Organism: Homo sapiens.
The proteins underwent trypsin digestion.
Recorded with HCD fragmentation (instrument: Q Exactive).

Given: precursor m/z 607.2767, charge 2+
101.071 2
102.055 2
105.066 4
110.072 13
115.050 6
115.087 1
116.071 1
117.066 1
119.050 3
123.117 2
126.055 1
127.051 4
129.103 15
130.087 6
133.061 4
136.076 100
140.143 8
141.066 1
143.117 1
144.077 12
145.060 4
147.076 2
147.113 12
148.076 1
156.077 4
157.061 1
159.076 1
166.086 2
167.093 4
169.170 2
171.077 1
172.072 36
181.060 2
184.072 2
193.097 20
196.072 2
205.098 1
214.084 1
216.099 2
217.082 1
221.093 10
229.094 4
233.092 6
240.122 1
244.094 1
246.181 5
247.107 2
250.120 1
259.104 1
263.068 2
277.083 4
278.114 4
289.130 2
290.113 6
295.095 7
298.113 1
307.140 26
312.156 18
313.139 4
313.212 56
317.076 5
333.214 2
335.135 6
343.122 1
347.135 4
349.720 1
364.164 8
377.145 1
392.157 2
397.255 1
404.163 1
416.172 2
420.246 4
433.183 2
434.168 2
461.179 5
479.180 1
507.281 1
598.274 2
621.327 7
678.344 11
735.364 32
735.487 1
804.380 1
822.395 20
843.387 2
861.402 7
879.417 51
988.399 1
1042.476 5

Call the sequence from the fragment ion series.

At charge 2+, a precursor m/z of 607.2767 gives a neutral mass of 1212.539 Da.

In the y series, reading runs from the C-terminus and begins at water plus a proton (19.018):
y1 147.113: +128.095 = K
y2 246.181: +99.068 = V
y3 333.214: +87.033 = S
y4 420.246: +87.032 = S
y5 507.281: +87.035 = S
y? 621.327: +114.046 = a mass that would fit N, or G + G
y? 678.344: +57.017 = G
y? 735.364: +57.020 = G
y? 822.395: +87.031 = S
y? 879.417: +57.022 = G
y? 1042.476: +163.059 = Y
Remainder from the last y ion to MH+: 171.07 = tentatively G + N, order unknown

b series, read from the N-terminus, starting from a proton (1.007):
b? 115.050: +114.043 = a mass that would fit N, or G + G
b? 172.072: +57.022 = G
b? 335.135: +163.063 = Y
b? 392.157: +57.022 = G

Result: <gap 114.043>GYGSGG<gap 114.046>SSSVK, incomplete where a mass is shown.

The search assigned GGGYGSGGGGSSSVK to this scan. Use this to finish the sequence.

- GG: calculated 114.043, observed 114.043
- GG: calculated 114.043, observed 114.046
The whole peptide comes to 1212.537 Da, against 1212.539 measured.

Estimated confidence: 99%
Assignments: Y immonium (136.076) | y11 (879.417) | b3 (172.072) | y9 (735.364) | a4 (307.140) | internal-GY-CO (193.097) | y10 (822.395) | y1-H2O (129.103) | y1 (147.113) | a3 (144.077) | y8 (678.344) | internal-GY (221.093) | a5 (364.164) | y11-H2O (861.402) | y7 (621.327) | b4 (335.135) | b2 (115.050) | y1-NH3 (130.087) | b6-H2O (461.179) | y12 (1042.476) | y2 (246.181) | internal-GS-H2O (127.051) | internal-GGY (278.114) | y4 (420.246) | internal-GGGG (229.094) | internal-GS (145.060) | y3 (333.214) | prec-H2O++ (598.274) | b5 (392.157) | y10-H2O (804.380) | y5 (507.281) | internal-GSGG (259.104) | internal-GS-CO (117.066)